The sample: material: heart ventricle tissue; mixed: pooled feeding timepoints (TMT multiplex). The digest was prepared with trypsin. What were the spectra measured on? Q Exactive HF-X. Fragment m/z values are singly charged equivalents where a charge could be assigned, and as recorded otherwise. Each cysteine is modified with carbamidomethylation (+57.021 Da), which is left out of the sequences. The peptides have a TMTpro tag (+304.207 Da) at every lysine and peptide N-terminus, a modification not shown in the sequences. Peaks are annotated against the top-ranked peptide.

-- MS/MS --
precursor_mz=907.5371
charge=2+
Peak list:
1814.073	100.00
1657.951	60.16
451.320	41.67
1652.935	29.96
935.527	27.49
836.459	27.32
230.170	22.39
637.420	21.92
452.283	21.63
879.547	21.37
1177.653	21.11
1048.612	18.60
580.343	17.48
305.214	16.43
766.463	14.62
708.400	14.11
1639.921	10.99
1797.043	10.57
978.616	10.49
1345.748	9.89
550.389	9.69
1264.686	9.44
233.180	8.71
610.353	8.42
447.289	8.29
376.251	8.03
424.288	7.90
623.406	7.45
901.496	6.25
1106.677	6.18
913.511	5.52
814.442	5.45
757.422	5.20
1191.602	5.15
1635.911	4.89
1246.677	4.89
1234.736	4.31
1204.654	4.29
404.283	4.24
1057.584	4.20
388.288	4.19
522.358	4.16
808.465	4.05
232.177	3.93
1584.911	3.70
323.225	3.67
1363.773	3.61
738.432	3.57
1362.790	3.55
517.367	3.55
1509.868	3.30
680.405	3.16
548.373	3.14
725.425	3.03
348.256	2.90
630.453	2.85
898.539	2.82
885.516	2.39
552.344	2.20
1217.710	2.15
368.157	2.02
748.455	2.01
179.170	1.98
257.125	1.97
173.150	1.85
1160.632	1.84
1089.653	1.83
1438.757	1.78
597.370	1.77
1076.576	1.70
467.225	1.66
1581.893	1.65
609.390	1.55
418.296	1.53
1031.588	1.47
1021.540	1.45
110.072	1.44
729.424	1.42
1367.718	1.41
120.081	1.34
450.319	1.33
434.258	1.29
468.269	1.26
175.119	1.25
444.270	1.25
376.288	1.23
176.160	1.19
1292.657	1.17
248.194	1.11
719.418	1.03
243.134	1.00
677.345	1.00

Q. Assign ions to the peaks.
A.
451.320	y1
550.389	y2
637.420	y3
766.463	y4
879.547	y5
978.616	y6
1106.677	y7
1234.736	y8
1362.790	y9
452.283	b1
580.343	b2
708.400	b3
836.459	b4
935.527	b5
1048.612	b6
1177.653	b7
1264.686	b8
748.455	y4-H2O
1089.653	y7-NH3
1217.710	y8-NH3
1031.588	b6-NH3
1160.632	b7-NH3
1246.677	b8-H2O
1345.748	b9-H2O
424.288	a1
552.344	a2
680.405	a3
808.465	a4
898.539	precursor-H2O++
1814.073	precursor
243.134	int LE
257.125	int QQ
120.081	Imm-F
305.214	cleaved tag

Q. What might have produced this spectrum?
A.
1. FQQQVLESVK	firm, 99%

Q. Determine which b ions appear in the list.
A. b1, b2, b3, b4, b5, b6, b7 and b8.

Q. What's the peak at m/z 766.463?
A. The signal at m/z 766.463 is annotated y4: the last 4 residues (ESVK), charge 1+.

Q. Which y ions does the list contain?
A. y1, y2, y3, y4, y5, y6, y7, y8 and y9.